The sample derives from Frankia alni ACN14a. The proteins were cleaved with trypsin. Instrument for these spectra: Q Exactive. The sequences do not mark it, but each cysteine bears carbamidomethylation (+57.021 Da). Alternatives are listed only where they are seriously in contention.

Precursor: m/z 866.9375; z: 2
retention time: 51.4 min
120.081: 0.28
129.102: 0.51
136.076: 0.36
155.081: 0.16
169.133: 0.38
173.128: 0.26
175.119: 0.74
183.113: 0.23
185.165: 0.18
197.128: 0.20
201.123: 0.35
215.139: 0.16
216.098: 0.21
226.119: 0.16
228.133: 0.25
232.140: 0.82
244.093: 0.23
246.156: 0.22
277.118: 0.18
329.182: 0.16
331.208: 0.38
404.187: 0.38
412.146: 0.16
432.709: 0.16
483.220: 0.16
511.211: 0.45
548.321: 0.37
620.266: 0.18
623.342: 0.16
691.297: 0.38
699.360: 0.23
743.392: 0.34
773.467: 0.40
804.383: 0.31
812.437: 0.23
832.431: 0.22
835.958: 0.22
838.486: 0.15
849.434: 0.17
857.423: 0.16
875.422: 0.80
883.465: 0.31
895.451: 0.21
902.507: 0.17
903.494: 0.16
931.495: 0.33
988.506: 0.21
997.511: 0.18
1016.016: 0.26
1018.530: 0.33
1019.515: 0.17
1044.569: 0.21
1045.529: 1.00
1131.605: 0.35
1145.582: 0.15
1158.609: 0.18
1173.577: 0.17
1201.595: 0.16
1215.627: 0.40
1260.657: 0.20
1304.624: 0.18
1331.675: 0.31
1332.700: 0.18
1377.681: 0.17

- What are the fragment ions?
  y1+ (175.119); y2+ (232.140); y4+ (404.187); y6+ (620.266); y7+ (691.297); y8+ (804.383); y9+ (875.422); y10+ (988.506); y11+ (1045.529); y12+ (1158.609); y13+ (1215.627); b2+ (201.123); b2-H2O+ (183.113); a2+ (173.128); int(GLG) (228.133); int(TGLG) (329.182)

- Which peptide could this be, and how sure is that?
  LSESTGLGIALATDGN(+0.98)GR
Confidence: firm, 98%

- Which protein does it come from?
  Phosphoribosylformylglycinamidine synthase subunit PurL (purL, Q0RB35), residues 503 to 520.